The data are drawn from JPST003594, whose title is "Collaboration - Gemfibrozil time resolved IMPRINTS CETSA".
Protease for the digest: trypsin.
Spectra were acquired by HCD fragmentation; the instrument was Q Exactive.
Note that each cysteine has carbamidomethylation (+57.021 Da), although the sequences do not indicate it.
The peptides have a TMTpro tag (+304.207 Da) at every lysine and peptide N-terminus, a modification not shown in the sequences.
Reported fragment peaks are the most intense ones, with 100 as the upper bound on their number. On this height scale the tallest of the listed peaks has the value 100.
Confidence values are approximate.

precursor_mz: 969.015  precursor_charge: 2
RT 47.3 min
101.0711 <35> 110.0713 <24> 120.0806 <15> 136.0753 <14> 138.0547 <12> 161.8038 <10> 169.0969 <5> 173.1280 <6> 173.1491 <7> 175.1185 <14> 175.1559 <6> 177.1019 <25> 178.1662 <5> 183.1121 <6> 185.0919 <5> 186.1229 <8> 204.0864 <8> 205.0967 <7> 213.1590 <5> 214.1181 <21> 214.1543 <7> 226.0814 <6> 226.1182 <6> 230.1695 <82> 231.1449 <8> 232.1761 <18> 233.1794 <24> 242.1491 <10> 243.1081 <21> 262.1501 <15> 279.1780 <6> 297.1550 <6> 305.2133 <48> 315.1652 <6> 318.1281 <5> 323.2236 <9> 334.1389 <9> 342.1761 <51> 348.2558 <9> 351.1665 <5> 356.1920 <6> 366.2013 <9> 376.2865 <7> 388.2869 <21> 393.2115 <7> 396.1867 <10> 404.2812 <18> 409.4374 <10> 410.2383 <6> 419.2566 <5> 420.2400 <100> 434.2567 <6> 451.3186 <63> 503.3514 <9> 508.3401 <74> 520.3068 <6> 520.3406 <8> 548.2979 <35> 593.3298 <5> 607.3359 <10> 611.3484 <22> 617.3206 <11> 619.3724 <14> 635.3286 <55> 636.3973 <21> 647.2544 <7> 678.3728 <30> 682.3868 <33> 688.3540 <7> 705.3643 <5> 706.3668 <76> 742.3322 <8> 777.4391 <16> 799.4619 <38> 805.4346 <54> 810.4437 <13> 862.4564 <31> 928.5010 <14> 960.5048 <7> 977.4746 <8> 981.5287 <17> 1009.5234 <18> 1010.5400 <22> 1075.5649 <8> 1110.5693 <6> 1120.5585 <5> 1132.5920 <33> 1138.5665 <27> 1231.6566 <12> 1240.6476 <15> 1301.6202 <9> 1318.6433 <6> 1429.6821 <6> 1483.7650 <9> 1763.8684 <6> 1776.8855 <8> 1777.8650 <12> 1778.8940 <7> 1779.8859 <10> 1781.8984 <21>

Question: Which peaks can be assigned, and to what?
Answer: 420.2400 [b1], 706.3668 [b4], 508.3401 [y2], 451.3186 [y1], 635.3286 [b3], 805.4346 [b5], 305.2133 [whole tag], 799.4619 [y4], 548.2979 [b2], 101.0711 [Q immonium], 1132.5920 [y7], 862.4564 [b6], 678.3728 [a4], 1138.5665 [b8], 177.1019 [internal GF-CO], 636.3973 [y3], 1009.5234 [b7], 981.5287 [a7], 777.4391 [a5], 120.0806 [F immonium], 928.5010 [y5], 619.3724 [y3-NH3], 136.0753 [Y immonium], 1231.6566 [y8], 617.3206 [b3-H2O], 607.3359 [a3], 1301.6202 [b9], 334.1389 [internal GFE], 1075.5649 [y6], 205.0967 [internal GF], 688.3540 [b4-H2O], 960.5048 [p-NH3 2+], 520.3068 [a2], 1429.6821 [b10], 315.1652 [internal SAVG], 1110.5693 [a8], 1120.5585 [b8-H2O]

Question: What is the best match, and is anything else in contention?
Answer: DQSAVGFEYQGK [99%]

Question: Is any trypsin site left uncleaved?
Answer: No, none.

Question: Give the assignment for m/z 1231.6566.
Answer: The peak at m/z 1231.6566 belongs to y8, i.e. the last 8 residues (VGFEYQGK), charge 1+.

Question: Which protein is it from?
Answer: Src substrate cortactin (CTTN, Q14247), residues 133 to 144.

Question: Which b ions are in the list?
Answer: b1, b2, b3, b4, b5, b6, b7, b8, b9 and b10.